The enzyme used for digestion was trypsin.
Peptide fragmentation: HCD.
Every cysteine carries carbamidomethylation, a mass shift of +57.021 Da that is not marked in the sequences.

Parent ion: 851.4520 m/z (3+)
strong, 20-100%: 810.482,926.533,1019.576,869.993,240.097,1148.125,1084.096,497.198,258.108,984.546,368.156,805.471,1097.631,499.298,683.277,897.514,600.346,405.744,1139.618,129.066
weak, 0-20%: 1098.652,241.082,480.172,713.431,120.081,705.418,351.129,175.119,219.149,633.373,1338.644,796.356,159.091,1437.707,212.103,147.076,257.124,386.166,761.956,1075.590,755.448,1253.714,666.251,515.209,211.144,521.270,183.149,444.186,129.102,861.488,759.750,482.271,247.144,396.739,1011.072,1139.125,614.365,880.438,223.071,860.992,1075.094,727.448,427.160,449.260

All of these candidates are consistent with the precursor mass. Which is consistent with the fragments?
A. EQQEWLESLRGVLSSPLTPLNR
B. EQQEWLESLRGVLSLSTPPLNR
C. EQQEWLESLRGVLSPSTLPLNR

EQQEWLESLRGVLSSPLTPLNR, listed as A.

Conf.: 99%
Peak identities: 159.091 [W immonium] | 175.119 [y1] | 183.149 [internal PL-CO] | 211.144 [internal PL] | 240.097 [b2-H2O] | 241.082 [b2-NH3] | 257.124 [internal QQ] | 258.108 [b2] | 368.156 [b3-H2O] | 386.166 [b3] | 396.739 [y7-H2O^2] | 405.744 [y7^2] | 444.186 [internal QEW] | 449.260 [y8^2] | 482.271 [y4-NH3] | 497.198 [b4-H2O] | 499.298 [y4] | 515.209 [b4] | 600.346 [y5] | 683.277 [b5-H2O] | 705.418 [y13^2] | 713.431 [y6] | 761.956 [y14^2] | 796.356 [b6-H2O] | 805.471 [y15^2] | 810.482 [y7] | 860.992 [y16-H2O^2] | 861.488 [y16-H2O^2 M+1] | 869.993 [y16^2] | 897.514 [y8] | 926.533 [y17^2] | 984.546 [y9] | 1019.576 [y18^2] | 1075.094 [y19-H2O^2] | 1075.590 [y19-NH3^2] | 1084.096 [y19^2] | 1097.631 [y10] | 1139.125 [y20-H2O^2] | 1139.618 [y20-NH3^2] | 1148.125 [y20^2] | 1253.714 [y12] | 1338.644 [b11-H2O] | 1437.707 [b12-H2O]